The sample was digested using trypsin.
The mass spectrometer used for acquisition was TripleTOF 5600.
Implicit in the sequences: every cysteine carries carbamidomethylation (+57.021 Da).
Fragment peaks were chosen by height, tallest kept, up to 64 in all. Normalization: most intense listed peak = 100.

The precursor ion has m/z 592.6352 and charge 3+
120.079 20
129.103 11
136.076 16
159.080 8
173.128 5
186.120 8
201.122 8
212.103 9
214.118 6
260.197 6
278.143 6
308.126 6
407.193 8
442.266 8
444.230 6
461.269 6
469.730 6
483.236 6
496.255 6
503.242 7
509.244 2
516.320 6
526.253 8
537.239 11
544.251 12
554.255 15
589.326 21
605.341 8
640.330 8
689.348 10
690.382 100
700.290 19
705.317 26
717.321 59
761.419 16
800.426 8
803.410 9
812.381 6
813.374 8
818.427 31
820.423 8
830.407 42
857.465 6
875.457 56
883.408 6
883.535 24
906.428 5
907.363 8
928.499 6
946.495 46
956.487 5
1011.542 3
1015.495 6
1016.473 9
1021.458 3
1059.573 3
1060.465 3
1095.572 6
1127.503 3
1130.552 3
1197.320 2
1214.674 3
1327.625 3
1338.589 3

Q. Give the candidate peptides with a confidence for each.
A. NPNVEYIAGGATQNSIK
Reliability: 99%

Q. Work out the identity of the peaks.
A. 260.197 is y2+ | 461.269 is y4+ | 589.326 is y5+ | 690.382 is y6+ | 761.419 is y7+ | 818.427 is y8+ | 875.457 is y9+ | 946.495 is y10+ | 1059.573 is y11+ | 212.103 is b2+ | 554.255 is b5+ | 717.321 is b6+ | 830.407 is b7+ | 1015.495 is b10+ | 129.103 is y1-H2O+ | 800.426 is y8-H2O+ | 928.499 is y10-H2O+ | 537.239 is b5-NH3+ | 700.290 is b6-NH3+ | 812.381 is b7-H2O+ | 813.374 is b7-NH3+ | 173.128 is int. SI-CO | 201.122 is int. SI | 214.118 is int. NV | 136.076 is Imm-Y